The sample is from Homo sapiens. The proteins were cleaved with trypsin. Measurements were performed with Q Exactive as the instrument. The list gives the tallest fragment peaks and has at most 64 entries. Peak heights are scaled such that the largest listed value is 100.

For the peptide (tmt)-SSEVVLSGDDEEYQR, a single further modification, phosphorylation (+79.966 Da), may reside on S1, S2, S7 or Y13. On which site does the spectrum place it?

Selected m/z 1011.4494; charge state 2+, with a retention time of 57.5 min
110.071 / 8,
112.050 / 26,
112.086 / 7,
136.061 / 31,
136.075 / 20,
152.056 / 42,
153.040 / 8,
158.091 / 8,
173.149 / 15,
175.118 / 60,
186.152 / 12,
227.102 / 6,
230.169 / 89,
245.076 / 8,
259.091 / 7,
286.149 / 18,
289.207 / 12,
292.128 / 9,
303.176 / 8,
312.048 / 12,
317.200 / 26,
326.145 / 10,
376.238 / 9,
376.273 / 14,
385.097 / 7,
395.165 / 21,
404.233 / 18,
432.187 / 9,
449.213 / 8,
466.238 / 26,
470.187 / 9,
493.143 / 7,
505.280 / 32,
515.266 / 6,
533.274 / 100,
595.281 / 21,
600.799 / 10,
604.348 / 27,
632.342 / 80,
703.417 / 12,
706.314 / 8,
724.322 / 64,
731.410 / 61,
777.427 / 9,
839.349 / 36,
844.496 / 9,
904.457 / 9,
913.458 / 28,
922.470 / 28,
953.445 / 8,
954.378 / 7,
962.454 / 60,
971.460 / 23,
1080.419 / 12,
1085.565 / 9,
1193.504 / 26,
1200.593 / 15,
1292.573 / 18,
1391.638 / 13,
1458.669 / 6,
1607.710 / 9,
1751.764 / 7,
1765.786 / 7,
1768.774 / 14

The site is S7, that is, (tmt)-SSEVVLS(ph)GDDEEYQR. For b(3) at 533.274, b(4) at 632.342 and b(5) at 731.410, S7 gives a match and placement on S2 gives none. b(3) at 533.274, b(4) at 632.342 and b(5) at 731.410 can be matched with the modification on S7, but not with it on S1. y(3) at 466.238, y(5) at 724.322 and y(6) at 839.349 can be explained by S7 but not by Y13.

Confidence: confident, 99%
Annotation:
mz,ion
112.086,R-NH3 immonium
136.075,Y immonium
158.091,y(1)-NH3
175.118,y(1)
230.169,cleaved tag
245.076,int(DE)
259.091,int(EE)
286.149,y(2)-NH3
289.207,a(1)
292.128,int(YQ)
303.176,y(2)
317.200,b(1)
376.238,a(2)
404.233,b(2)
449.213,y(3)-NH3
466.238,y(3)
505.280,a(3)
515.266,b(3)-H2O
533.274,b(3)
595.281,y(4)
604.348,a(4)
632.342,b(4)
703.417,a(5)
706.314,y(5)-H2O
724.322,y(5)
731.410,b(5)
839.349,y(6)
844.496,b(6)
954.378,y(7)
962.454,precursor-H3PO4²⁺
1080.419,y(9)-H3PO4
1085.565,b(9)-H3PO4
1193.504,y(10)-H3PO4
1200.593,b(10)-H3PO4
1292.573,y(11)-H3PO4
1391.638,y(12)-H3PO4
1458.669,b(12)-H3PO4
1607.710,y(14)-H3PO4